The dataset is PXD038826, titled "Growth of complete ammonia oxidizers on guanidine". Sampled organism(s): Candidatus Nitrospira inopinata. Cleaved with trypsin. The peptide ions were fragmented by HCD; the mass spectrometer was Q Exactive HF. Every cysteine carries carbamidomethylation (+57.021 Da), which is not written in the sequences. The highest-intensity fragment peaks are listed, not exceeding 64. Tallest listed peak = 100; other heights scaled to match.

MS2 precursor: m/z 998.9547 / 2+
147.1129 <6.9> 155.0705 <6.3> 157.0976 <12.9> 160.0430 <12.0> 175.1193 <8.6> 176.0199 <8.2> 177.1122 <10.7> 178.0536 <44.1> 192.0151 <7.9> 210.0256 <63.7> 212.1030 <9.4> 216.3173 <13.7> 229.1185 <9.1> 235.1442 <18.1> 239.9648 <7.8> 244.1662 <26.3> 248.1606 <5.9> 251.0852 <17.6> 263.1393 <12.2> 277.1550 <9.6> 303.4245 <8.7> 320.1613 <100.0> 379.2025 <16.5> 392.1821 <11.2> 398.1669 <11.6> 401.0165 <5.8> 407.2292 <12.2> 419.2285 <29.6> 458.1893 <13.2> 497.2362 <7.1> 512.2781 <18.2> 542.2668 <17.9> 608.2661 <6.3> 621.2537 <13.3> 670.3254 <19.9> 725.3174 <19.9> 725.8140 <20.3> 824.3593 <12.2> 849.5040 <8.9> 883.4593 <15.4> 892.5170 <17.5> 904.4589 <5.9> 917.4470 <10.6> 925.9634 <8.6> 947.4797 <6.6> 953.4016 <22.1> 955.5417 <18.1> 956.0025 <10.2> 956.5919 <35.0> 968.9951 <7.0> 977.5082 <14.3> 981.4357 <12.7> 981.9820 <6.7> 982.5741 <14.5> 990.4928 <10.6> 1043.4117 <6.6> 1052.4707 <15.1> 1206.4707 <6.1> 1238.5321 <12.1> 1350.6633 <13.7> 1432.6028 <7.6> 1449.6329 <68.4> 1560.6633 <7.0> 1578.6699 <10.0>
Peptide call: [+43.0058]-LYVEPNGEVECQEYPK
Estimated confidence: strong
Lower-ranked matches: none close
PTMs: carbamylation on the N-terminus
Formula: C87H129N21O31S
Theoretical neutral mass: 1995.8884 Da
Error: +3.2 ppm
Matched intensity: 40%
Backbone bonds with an ion: 11 of 15
Protein: Lipoprotein (NITINOP_3367, A0A0S4L2Q8)
Location: 149-164
Species: Candidatus Nitrospira
Neutral mass: 1995.895 Da
Fragment assignments: y1 = 147.1129 | b1 = 157.0976 | y2 = 244.1662 | b2 = 320.1613 | internal-YVE = 392.1821 | internal-EPNG = 398.1669 | y3 = 407.2292 | b3 = 419.2285 | internal-PNGEV = 497.2362 | y12^2 = 725.3174 | y12^2+i = 725.8140 | y6 = 824.3593 | y7 = 953.4016 | y8 = 1052.4707 | y10 = 1238.5321 | y12-NH3 = 1432.6028 | y12 = 1449.6329 | y13-H2O = 1560.6633 | y13 = 1578.6699